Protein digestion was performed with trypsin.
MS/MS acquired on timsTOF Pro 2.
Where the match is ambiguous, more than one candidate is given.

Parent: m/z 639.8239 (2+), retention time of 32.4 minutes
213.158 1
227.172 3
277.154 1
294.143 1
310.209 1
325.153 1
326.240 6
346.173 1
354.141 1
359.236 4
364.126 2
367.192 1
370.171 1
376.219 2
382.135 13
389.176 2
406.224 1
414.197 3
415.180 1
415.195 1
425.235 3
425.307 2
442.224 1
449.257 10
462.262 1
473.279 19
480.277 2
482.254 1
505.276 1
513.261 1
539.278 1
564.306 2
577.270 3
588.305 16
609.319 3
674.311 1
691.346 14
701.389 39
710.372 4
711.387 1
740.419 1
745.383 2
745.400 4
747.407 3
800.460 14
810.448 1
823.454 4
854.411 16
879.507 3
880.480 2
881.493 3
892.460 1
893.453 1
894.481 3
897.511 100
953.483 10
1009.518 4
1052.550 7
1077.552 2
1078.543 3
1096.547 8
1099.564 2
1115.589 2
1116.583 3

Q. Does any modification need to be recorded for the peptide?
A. Yes, this peptide carries dioxidation on W2.

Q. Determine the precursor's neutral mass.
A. 1277.633 Da, which is the difference m/z − 1.00728 multiplied by 2.

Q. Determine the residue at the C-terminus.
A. That is arginine (R).

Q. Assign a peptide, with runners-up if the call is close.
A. YW[Dioxidation]PVLDNALR
Estimated confidence: 90%

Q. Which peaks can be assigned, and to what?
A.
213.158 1 int(VL)
227.172 3 unknown
277.154 1 unknown
294.143 1 unknown
310.209 1 int(PVL)
325.153 1 unknown
326.240 6 unknown
346.173 1 unknown
354.141 1 a2
359.236 4 y3
364.126 2 b2-H2O
367.192 1 unknown
370.171 1 unknown
376.219 2 unknown
382.135 13 b2
389.176 2 unknown
406.224 1 unknown
414.197 3 int(LDNA)
415.180 1 unknown
415.195 1 int(W[Dioxidation]PV)
425.235 3 int(PVLD)
425.307 2 unknown
442.224 1 int(VLDN)
449.257 10 y8++
462.262 1 unknown
473.279 19 y4
480.277 2 unknown
482.254 1 unknown
505.276 1 unknown
513.261 1 unknown
539.278 1 int(PVLDN)
564.306 2 unknown
577.270 3 unknown
588.305 16 y5
609.319 3 unknown
674.311 1 unknown
691.346 14 b5
701.389 39 y6
710.372 4 unknown
711.387 1 unknown
740.419 1 unknown
745.383 2 unknown
745.400 4 unknown
747.407 3 unknown
800.460 14 y7
810.448 1 unknown
823.454 4 unknown
854.411 16 unknown
879.507 3 y8-H2O
880.480 2 y8-NH3
881.493 3 unknown
892.460 1 unknown
893.453 1 unknown
894.481 3 unknown
897.511 100 y8
953.483 10 unknown
1009.518 4 unknown
1052.550 7 unknown
1077.552 2 unknown
1078.543 3 unknown
1096.547 8 unknown
1099.564 2 unknown
1115.589 2 y9
1116.583 3 unknown

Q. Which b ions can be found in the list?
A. b2 and b5.

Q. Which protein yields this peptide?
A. 5'-3' exonuclease PLD4 (Pld4, Q8BG07), residues 352 to 361.

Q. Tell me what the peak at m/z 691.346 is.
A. The peak at m/z 691.346 is the ion b5, which here means the first 5 residues (YWPVL), charge 1+.

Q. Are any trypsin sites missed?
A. Zero.